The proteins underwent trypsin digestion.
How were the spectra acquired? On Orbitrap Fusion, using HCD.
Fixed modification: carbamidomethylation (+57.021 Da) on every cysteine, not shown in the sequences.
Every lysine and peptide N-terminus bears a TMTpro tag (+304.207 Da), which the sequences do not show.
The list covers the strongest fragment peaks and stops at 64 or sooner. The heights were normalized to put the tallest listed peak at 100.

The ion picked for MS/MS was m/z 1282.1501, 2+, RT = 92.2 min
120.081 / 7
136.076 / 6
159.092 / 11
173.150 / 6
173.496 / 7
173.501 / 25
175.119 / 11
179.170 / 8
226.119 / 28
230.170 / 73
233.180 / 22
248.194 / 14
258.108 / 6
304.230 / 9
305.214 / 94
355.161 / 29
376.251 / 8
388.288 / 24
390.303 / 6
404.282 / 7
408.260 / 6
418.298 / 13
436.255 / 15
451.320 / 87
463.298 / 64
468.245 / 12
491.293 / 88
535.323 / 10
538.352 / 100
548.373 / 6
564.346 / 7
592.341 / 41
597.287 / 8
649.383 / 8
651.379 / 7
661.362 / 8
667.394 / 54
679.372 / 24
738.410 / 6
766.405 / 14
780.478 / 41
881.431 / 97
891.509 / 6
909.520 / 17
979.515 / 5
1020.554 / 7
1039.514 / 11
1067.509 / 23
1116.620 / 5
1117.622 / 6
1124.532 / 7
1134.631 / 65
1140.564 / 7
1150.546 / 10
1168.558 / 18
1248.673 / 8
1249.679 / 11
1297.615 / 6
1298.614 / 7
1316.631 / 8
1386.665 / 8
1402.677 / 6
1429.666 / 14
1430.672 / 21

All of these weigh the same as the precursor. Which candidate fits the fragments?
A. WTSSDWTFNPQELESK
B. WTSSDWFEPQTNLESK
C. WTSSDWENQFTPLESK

A; WTSSDWTFNPQELESK.

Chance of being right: 99%
Annotated peaks: y2 (538.352), b5 (881.431), intact tag (305.214), b1 (491.293), y1 (451.320), y7 (1134.631), a1 (463.298), y3 (667.394), y4 (780.478), b2 (592.341), internal PQE (355.161), internal PQ (226.119), b3 (679.372), b6 (1067.509), b9 13C (1430.672), b7 (1168.558), y5 (909.520), b9 (1429.666), b4 (766.405), internal PQEL (468.245), y8 13C (1249.679), a6 (1039.514), immonium W (159.092), b7-H2O (1150.546), b3-H2O (661.362), y8 (1248.673), y3-H2O (649.383), internal PQELE (597.287), b8-H2O 13C (1298.614), immonium F (120.081), a3 (651.379), y6-NH3 (1020.554), a7 (1140.564), a2 (564.346), b8-H2O (1297.615), y5-H2O (891.509), a4 (738.410), y7-H2O 13C (1117.622), internal QE (258.108), y7-H2O (1116.620)